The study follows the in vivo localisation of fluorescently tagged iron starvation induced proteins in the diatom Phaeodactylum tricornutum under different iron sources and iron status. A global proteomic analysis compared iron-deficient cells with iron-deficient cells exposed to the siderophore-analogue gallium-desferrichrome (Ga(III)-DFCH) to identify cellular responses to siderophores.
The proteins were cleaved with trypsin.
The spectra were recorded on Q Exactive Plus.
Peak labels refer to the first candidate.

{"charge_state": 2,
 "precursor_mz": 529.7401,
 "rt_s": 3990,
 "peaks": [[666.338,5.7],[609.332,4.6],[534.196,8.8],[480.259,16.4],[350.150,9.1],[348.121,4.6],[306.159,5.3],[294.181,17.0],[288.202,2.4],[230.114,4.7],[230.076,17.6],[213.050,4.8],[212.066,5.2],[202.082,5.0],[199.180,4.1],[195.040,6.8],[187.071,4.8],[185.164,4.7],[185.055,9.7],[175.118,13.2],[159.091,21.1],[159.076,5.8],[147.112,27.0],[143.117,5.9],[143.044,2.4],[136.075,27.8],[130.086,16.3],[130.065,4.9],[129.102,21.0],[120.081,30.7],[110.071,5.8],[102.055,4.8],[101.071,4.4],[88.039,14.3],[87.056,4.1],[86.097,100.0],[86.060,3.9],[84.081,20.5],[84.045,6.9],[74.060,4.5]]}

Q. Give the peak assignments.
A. 84.081 imm(K-NH3), 87.056 imm(N), 88.039 a1, 120.081 imm(F), 129.102 y1-H2O, 130.086 y1-NH3, 136.075 imm(Y), 147.112 y1, 159.091 imm(W), 202.082 a2, 212.066 b2-H2O, 213.050 b2-NH3, 230.076 b2, 294.181 y2, 350.150 YW internal, 480.259 y3, 666.338 y4

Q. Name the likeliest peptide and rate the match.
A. DNYWWFK [almost certain, 99%]